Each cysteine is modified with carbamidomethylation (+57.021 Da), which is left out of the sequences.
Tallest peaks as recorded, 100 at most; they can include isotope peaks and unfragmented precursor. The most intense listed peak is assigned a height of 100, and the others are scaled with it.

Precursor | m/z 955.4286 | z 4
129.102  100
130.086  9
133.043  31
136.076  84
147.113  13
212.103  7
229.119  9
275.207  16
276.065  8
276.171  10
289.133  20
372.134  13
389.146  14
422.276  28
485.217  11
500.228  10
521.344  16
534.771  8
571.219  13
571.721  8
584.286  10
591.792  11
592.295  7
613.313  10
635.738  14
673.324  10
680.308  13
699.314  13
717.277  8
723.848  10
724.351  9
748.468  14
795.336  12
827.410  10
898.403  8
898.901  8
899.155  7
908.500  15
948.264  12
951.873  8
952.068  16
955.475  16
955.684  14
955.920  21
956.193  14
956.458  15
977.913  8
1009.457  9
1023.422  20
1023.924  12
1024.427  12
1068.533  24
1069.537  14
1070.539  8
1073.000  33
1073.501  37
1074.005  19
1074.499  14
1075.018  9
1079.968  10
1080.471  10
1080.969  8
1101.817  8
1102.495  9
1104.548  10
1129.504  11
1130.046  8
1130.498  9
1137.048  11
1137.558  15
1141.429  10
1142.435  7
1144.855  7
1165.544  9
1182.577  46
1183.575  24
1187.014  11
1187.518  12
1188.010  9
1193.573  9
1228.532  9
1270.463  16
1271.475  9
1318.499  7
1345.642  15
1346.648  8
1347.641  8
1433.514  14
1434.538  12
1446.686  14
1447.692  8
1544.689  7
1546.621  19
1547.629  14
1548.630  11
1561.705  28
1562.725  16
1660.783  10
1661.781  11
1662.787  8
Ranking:
  LDCKYDCADEYIKPNCIVDTYNCCNLVFKK: 0.99
PTMs: only the fixed ones
Molecular formula: C164H252N42O53S5
Explained intensity: 80%
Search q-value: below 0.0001
Observed mass: 3817.685 Da
Residues the ladder does not order: L1-D2, K4-Y5, C7-D9, P14-C16, N25-L26
Interpreted peaks:
ion	m/z
y1	147.113
y2	275.207
y3	422.276
y4	521.344
y6	748.468
y7	908.500
y8	1068.533
y8^2	534.771
y9	1182.577
y9^2	591.792
y10	1345.642
y10^2	673.324
y11	1446.686
y11^2	723.848
y12	1561.705
y13	1660.783
y17^2	1073.000
y18^2	1137.048
y28^4	898.403
b2	229.119
b3	389.146
b5	680.308
b6	795.336
b9	1141.429
b9^2	571.219
b10	1270.463
b10^2	635.738
b11^2	717.277
b12	1546.621
b16^2	1023.422
b17^2	1079.968
b18^2	1129.504
b19^2	1187.014
y1-18	129.102
y1-17	130.086
y9-17	1165.544
y12-17	1544.689
b20-18^2	1228.532
int(PN)	212.103
int(DC)	276.065
int(FK)	276.171
int(CK)	289.133
int(PNC)	372.134
int(PNCI)	485.217
int(KPNC)	500.228
int(PNCIV)	584.286
int(PNCIVD)	699.314
C(cam) immonium	133.043
Y immonium	136.076
b9^2 M+1	571.721
y9^2 M+1	592.295
y11^2 M+1	724.351
b16^2 M+1	1023.924
b16^2 M+2	1024.427
y8 M+1	1069.537
y8 M+2	1070.539
y17^2 M+1	1073.501
y17^2 M+2	1074.005
y17^2 M+3	1074.499
b17^2 M+1	1080.471
b17^2 M+2	1080.969
y18^2 M+1	1137.558
b9 M+1	1142.435
y9 M+1	1183.575
b19^2 M+1	1187.518
b19^2 M+2	1188.010
b10 M+1	1271.475
y10 M+1	1346.648
y10 M+2	1347.641
y11 M+1	1447.692
b12 M+1	1547.629
b12 M+2	1548.630
y13 M+1	1661.781
y13 M+2	1662.787

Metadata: The digestion used trypsin. Setup: Orbitrap Exploris 480, HCD.